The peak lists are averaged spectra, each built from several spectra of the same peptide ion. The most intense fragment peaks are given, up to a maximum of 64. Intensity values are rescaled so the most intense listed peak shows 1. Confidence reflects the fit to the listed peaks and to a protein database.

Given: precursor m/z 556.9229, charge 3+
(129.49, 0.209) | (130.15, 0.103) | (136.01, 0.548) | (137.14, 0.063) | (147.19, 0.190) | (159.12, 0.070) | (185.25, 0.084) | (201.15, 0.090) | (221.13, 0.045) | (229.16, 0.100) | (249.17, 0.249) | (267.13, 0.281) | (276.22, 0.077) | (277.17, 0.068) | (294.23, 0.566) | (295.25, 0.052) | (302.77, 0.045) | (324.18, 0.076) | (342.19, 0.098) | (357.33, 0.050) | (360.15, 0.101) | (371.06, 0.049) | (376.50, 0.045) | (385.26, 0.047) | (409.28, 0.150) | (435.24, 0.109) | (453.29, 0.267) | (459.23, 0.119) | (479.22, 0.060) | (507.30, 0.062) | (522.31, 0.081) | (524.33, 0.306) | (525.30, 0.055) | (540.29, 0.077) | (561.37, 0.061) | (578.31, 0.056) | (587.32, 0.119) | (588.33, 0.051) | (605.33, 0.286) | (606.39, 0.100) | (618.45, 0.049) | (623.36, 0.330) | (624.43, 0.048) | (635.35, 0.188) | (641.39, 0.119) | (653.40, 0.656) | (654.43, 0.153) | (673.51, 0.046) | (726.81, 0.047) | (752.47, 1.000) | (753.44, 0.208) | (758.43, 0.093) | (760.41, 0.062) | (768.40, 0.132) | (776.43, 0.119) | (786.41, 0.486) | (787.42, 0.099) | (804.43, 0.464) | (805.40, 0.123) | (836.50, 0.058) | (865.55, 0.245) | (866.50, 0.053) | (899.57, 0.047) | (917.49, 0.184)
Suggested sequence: EHWSTYIVEDDFK, 99%
Mods: none | Molecular formula: C77H105N17O25 | Calculated mass: 1667.7468 Da | Intensity explained: 75%
Annotation:
(129.49, 0.209) [?] | (130.15, 0.103) [y(1)-NH3] | (136.01, 0.548) [imm(Y)] | (137.14, 0.063) [?] | (147.19, 0.190) [y(1)] | (159.12, 0.070) [imm(W)] | (185.25, 0.084) [?] | (201.15, 0.090) [?] | (221.13, 0.045) [?] | (229.16, 0.100) [?] | (249.17, 0.249) [b(2)-H2O] | (267.13, 0.281) [b(2)] | (276.22, 0.077) [y(2)-H2O] | (277.17, 0.068) [?] | (294.23, 0.566) [y(2)] | (295.25, 0.052) [?] | (302.77, 0.045) [?] | (324.18, 0.076) [?] | (342.19, 0.098) [?] | (357.33, 0.050) [?] | (360.15, 0.101) [?] | (371.06, 0.049) [?] | (376.50, 0.045) [?] | (385.26, 0.047) [?] | (409.28, 0.150) [y(3)] | (435.24, 0.109) [b(3)-H2O] | (453.29, 0.267) [b(3)] | (459.23, 0.119) [b(7)++] | (479.22, 0.060) [?] | (507.30, 0.062) [y(4)-NH3] | (522.31, 0.081) [b(4)-H2O] | (524.33, 0.306) [y(4)] | (525.30, 0.055) [y(4) M+1] | (540.29, 0.077) [b(4)] | (561.37, 0.061) [?] | (578.31, 0.056) [?] | (587.32, 0.119) [?] | (588.33, 0.051) [?] | (605.33, 0.286) [?] | (606.39, 0.100) [?] | (618.45, 0.049) [?] | (623.36, 0.330) [b(5)-H2O] | (624.43, 0.048) [b(5)-H2O M+1] | (635.35, 0.188) [y(5)-H2O] | (641.39, 0.119) [b(5)] | (653.40, 0.656) [y(5)] | (654.43, 0.153) [y(5) M+1] | (673.51, 0.046) [?] | (726.81, 0.047) [?] | (752.47, 1.000) [y(6)] | (753.44, 0.208) [y(6) M+1] | (758.43, 0.093) [?] | (760.41, 0.062) [?] | (768.40, 0.132) [?] | (776.43, 0.119) [?] | (786.41, 0.486) [b(6)-H2O] | (787.42, 0.099) [b(6)-H2O M+1] | (804.43, 0.464) [b(6)] | (805.40, 0.123) [b(6) M+1] | (836.50, 0.058) [?] | (865.55, 0.245) [y(7)] | (866.50, 0.053) [y(7) M+1] | (899.57, 0.047) [b(7)-H2O] | (917.49, 0.184) [b(7)]

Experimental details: The analysed material came from Zea mays. For these spectra the fragmentation method was HCD. Fragment tolerance: 0.5 m/z.